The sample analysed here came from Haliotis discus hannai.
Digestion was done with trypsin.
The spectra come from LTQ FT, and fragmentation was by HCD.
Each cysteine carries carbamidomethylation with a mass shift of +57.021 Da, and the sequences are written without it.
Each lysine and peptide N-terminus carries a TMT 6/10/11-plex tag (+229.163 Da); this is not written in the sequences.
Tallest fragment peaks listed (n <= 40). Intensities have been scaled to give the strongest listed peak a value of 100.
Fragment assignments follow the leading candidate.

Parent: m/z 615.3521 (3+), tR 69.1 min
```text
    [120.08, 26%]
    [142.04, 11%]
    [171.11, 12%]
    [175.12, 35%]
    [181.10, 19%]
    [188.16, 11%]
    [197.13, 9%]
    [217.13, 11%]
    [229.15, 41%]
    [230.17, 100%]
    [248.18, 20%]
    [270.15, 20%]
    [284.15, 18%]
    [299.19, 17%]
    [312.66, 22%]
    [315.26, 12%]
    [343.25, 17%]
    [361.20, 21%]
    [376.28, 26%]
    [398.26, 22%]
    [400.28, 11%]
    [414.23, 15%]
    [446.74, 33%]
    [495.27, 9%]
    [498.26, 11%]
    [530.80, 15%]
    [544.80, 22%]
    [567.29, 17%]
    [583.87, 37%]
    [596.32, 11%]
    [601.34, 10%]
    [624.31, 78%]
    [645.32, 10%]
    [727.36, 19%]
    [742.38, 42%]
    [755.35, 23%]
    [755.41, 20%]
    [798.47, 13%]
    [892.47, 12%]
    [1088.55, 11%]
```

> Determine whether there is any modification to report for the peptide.
No reportable modification.

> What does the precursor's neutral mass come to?
Multiplying (m/z − 1.00728) by 3 gives a neutral mass of 1843.034 Da.

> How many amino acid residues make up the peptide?
The peptide has 15 residues.

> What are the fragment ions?
229.15 is y2, 230.17 is cleaved tag, 400.28 is b2, 446.74 is b6++, 495.27 is b7++, 544.80 is b8++, 601.34 is b9++, 755.41 is b5, 892.47 is b6

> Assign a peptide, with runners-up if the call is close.
VAPEEHPVLLTEAPL, probability 0.99

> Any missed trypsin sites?
None present.

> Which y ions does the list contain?
y2.